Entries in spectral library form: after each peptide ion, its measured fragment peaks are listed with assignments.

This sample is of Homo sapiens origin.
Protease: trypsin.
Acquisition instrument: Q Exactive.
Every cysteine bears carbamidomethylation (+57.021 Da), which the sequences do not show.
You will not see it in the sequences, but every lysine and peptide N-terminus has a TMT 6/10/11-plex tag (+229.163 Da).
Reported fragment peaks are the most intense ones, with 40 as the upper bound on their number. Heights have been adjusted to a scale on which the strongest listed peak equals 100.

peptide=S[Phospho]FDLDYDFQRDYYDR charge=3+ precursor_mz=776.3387
120.080 18 Imm-F
136.074 21 Imm-Y
175.118 42 y(1)
230.169 11 tag ion
248.179 13
388.236 10
394.709 10
403.714 100
432.224 61
446.222 56
459.274 23
475.740 23
480.732 15
489.737 27
515.243 7
519.256 9
524.248 25
533.253 22
581.764 65 y(8)(2+)
588.316 24
605.342 10
616.268 23 y(4)
639.277 6 y(9)(2+)
655.292 8
664.300 45
720.808 89 y(10)(2+)
745.328 22
745.579 11
749.832 75
750.082 50
769.337 6
778.333 32
834.862 50 y(12)(2+)
892.374 47 y(13)(2+)
965.908 31 y(14)(2+)
988.406 7
1009.425 34
1052.944 43
1081.448 22
1167.978 15
Confidence: firm, 99%